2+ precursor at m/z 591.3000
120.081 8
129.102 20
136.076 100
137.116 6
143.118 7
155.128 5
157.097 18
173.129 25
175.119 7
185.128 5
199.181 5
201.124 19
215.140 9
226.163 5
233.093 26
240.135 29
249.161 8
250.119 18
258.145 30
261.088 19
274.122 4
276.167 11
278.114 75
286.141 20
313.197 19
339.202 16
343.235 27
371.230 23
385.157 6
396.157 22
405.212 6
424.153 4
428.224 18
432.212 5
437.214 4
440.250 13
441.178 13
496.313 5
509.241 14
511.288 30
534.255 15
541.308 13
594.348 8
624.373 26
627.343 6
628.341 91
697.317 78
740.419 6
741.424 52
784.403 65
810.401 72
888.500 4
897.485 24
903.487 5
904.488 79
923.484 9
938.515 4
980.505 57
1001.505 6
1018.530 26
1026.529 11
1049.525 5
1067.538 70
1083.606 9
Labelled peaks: 155.128 -> y1; 226.163 -> y2; 313.197 -> y3; 428.224 -> y4; 541.308 -> y5; 628.341 -> y6; 741.424 -> y7; 904.488 -> y8; 1018.530 -> y9; 278.114 -> b2; 441.178 -> b3; 137.116 -> y1-H2O; 1001.505 -> y9-NH3; 261.088 -> b2-NH3; 424.153 -> b3-NH3; 250.119 -> a2; 136.076 -> immonium Y
Suggested sequence: YNYLSLDSAK(+8)
Confidence: confident
Next best: none
Modified residues: a heavy SILAC label on K10 | Calculated mass: 1180.5856 Da | Intensity explained: 38% | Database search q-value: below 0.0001 | Species: Homo sapiens | Observed mass: 1180.585 Da | Order not shown by the fragments: none

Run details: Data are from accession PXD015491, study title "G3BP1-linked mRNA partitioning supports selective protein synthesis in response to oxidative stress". Species sampled: Homo sapiens. The sample: strain: PC-3; material: cells; extract: streptavidin pull-down of APEX-biotinylated proteins; silac mix: light empty-vector APEX control and heavy APEX-G3BP1. Peptides were produced with trypsin as the protease. Tandem mass spectra were obtained on Orbitrap Fusion Lumos by means of HCD fragmentation.